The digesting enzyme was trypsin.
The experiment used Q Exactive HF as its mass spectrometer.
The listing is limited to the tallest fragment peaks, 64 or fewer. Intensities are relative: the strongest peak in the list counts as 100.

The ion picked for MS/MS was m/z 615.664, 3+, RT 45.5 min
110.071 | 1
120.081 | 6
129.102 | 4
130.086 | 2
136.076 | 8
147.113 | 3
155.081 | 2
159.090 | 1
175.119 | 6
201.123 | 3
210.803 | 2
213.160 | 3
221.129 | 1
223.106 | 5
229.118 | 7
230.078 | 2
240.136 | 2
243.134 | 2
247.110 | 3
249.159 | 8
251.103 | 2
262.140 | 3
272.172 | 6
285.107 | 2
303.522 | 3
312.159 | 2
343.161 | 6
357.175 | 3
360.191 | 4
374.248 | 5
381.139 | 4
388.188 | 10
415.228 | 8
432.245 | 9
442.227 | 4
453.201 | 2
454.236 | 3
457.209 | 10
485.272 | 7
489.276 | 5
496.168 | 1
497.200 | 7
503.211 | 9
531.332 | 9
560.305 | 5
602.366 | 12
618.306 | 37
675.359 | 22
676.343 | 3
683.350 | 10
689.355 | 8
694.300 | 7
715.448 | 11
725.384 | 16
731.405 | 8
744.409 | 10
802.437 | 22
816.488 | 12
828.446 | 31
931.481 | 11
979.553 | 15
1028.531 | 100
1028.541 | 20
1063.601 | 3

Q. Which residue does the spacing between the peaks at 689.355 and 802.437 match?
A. gap=113.082; residue=leucine or isoleucine (L/I); residue mass=113.084

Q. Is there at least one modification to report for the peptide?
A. Negative.

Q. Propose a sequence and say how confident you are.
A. LYNDLVVPEIEADKAR
Conf.: 0.99

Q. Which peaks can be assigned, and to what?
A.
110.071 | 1 ?
120.081 | 6 ?
129.102 | 4 ?
130.086 | 2 ?
136.076 | 8 imm. Y
147.113 | 3 ?
155.081 | 2 ?
159.090 | 1 ?
175.119 | 6 y1
201.123 | 3 ?
210.803 | 2 ?
213.160 | 3 ?
221.129 | 1 ?
223.106 | 5 ?
229.118 | 7 ?
230.078 | 2 ?
240.136 | 2 ?
243.134 | 2 ?
247.110 | 3 ?
249.159 | 8 a2
251.103 | 2 ?
262.140 | 3 ?
272.172 | 6 ?
285.107 | 2 ?
303.522 | 3 ?
312.159 | 2 ?
343.161 | 6 ?
357.175 | 3 ?
360.191 | 4 ?
374.248 | 5 y3
381.139 | 4 ?
388.188 | 10 ?
415.228 | 8 ?
432.245 | 9 ?
442.227 | 4 ?
453.201 | 2 ?
454.236 | 3 ?
457.209 | 10 ?
485.272 | 7 ?
489.276 | 5 y4
496.168 | 1 ?
497.200 | 7 ?
503.211 | 9 ?
531.332 | 9 ?
560.305 | 5 y5
602.366 | 12 ?
618.306 | 37 ?
675.359 | 22 ?
676.343 | 3 ?
683.350 | 10 ?
689.355 | 8 y6
694.300 | 7 ?
715.448 | 11 ?
725.384 | 16 ?
731.405 | 8 ?
744.409 | 10 ?
802.437 | 22 y7
816.488 | 12 ?
828.446 | 31 ?
931.481 | 11 y8
979.553 | 15 ?
1028.531 | 100 ?
1028.541 | 20 y9
1063.601 | 3 ?

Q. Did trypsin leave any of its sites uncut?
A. missed=1; after K14.

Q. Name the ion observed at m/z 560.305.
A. What appears at m/z 560.305 is y5, namely the last 5 residues (ADKAR), charge 1+.

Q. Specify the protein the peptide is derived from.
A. Methyl-accepting transducer domain-containing protein (CHLRE_07g334900v5, A0A2K3DK43), residues 1274 to 1289.

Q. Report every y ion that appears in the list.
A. y1, y3, y4, y5, y6, y7, y8 and y9.